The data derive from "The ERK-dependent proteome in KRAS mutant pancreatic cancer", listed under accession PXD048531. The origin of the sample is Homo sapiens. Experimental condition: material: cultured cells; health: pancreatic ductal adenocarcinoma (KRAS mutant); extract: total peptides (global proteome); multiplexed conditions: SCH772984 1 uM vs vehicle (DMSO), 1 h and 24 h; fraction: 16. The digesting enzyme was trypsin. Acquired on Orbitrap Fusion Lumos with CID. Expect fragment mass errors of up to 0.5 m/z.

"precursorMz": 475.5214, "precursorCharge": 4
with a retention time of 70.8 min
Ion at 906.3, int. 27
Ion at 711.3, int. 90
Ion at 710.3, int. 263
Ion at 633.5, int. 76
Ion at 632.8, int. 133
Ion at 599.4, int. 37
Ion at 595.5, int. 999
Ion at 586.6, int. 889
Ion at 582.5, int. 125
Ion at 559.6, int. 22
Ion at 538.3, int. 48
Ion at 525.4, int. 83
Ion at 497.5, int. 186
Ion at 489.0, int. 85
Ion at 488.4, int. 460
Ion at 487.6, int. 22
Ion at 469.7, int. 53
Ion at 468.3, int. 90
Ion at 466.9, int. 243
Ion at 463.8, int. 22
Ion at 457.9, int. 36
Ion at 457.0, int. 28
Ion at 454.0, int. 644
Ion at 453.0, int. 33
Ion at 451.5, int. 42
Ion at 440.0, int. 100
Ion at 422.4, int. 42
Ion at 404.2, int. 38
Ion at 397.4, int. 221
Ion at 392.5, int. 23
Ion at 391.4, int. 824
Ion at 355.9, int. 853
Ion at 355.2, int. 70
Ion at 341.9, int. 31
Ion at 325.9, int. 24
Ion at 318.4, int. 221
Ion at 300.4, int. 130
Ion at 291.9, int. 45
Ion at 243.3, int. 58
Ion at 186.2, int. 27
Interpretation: (+304.21)-YGGQPVPNFPSK(+304.21), probability 0.99
Modifications: a TMTpro tag on the N-terminus and a TMTpro tag on K12
Precursor error: +0.9 ppm
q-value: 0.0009
Source protein: Filamin-A (FLNA, P21333)
Residues: 1235-1246
Taxon: Homo sapiens
Measured neutral mass: 1898.056 Da
Labelled peaks: y3^2 = 318.4 | b4^2 = 355.9 | y1 = 451.5 | b6^2 = 454.0 | b1 = 468.3 | y6-18^2 = 488.4 | y6^2 = 497.5 | b2 = 525.4 | b8^2 = 559.6 | b3 = 582.5 | y8^2 = 595.5 | b9^2 = 632.8 | b4 = 710.3 | b4 isotope = 711.3